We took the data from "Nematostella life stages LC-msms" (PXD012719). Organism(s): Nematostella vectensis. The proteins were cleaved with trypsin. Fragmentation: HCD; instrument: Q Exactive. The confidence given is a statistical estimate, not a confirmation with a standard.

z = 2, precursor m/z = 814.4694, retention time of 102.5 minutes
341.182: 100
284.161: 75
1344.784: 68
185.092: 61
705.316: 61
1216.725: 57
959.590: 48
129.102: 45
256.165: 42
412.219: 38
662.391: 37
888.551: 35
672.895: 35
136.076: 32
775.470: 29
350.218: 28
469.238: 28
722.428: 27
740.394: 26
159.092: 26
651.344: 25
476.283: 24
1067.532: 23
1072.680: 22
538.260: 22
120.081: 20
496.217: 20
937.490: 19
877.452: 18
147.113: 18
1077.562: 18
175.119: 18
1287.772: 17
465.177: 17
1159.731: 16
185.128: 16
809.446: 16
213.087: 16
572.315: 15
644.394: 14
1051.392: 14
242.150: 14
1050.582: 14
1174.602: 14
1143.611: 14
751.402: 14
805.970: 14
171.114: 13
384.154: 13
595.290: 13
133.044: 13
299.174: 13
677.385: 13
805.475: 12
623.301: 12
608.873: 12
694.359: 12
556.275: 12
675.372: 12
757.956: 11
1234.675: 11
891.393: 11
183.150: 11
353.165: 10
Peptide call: (ac)-AAVGAGSLALLSVSNKK
Confidence: 99%
Modified residues: acetylation on the N-terminus
Molecular formula: C71H126N20O23
Precursor mass error: -3.8 ppm
Bonds covered: 13 of 16
Species: Nematostella vectensis
Order taken from the database: S12-V13, S14-K16
Assigned peaks: y1 147.113 | y4 476.283 | y6 662.391 | y7 775.470 | y8 888.551 | y9 959.590 | y10 1072.680 | y12 1216.725 | y12 2+ 608.873 | y13 1287.772 | y13 2+ 644.394 | y14 1344.784 | y14 2+ 672.895 | y15 2+ 722.428 | y16 2+ 757.956 | b2 185.092 | b3 284.161 | b4 341.182 | b5 412.219 | b6 469.238 | b7 556.275 | b9 740.394 | y1-H2O 129.102 | b7-H2O 538.260 | b8-H2O 651.344 | a3 256.165 | p-H2O 2+ 805.475 | p-NH3 2+ 805.970 | internal AV 171.114 | internal LA 185.128 | internal AVGA 299.174